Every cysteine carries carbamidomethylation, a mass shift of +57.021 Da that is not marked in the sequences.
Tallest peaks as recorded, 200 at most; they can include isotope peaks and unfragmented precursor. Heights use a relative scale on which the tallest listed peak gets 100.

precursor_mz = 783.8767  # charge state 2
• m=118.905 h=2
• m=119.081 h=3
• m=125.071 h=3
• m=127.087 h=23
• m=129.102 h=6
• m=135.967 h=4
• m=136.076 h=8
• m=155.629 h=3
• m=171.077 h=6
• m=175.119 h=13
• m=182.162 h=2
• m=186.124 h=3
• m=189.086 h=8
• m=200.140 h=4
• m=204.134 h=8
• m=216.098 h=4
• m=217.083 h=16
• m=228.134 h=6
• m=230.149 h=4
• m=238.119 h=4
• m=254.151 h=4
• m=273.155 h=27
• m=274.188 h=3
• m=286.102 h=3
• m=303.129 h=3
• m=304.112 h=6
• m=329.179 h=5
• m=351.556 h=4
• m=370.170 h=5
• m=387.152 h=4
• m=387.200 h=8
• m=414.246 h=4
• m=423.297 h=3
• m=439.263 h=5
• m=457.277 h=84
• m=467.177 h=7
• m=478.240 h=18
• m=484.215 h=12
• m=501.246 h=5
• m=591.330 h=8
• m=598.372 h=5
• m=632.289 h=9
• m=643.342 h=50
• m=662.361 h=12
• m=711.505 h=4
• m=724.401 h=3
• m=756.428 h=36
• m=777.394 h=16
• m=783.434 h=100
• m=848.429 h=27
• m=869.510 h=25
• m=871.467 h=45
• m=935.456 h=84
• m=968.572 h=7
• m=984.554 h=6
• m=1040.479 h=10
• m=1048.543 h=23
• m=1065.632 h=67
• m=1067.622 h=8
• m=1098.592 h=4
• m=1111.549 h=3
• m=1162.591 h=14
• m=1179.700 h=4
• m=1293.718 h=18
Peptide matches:
1. TDSTNLSADAIGM(ox)VR	almost certain
Elemental formula: C62H107N19O26S; Monoisotopic mass: 1565.7355 Da; Precursor error: +2.1 ppm; Explained intensity: 36%; Bonds covered: 12 of 14; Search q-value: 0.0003; Protein: DNA topoisomerase 1 (topA, Q9HZJ5); Measured neutral mass: 1565.739 Da
Peak assignments: y1 at 175.119, y2 at 274.188, y4 at 478.240, y5 at 591.330, y6 at 662.361, y7 at 777.394, y8 at 848.429, y9 at 935.456, y10 at 1048.543, y11 at 1162.591, b2 at 217.083, b3 at 304.112, b6 at 632.289, y4-CH4SO at 414.246, y9-CH4SO at 871.467, y10-CH4SO at 984.554, y11-CH4SO at 1098.592, b3-H2O at 286.102, b4-H2O at 387.152, a2 at 189.086, internal STN at 303.129, internal TNL at 329.179

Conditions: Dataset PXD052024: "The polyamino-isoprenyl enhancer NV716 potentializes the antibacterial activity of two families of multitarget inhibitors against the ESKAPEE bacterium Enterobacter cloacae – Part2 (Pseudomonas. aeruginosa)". Source organism: Pseudomonas aeruginosa BWHPSA046. Experimental condition: strain: PAO1; material: total cell lysate; extract: streptavidin enrichment of desthiobiotin-clicked proteins. Proteins were subjected to digestion with trypsin. Measurements were performed with Q Exactive Plus as the instrument. These are deconvoluted peaks, so an ion of higher charge, the precursor included, can appear at its 1+ m/z.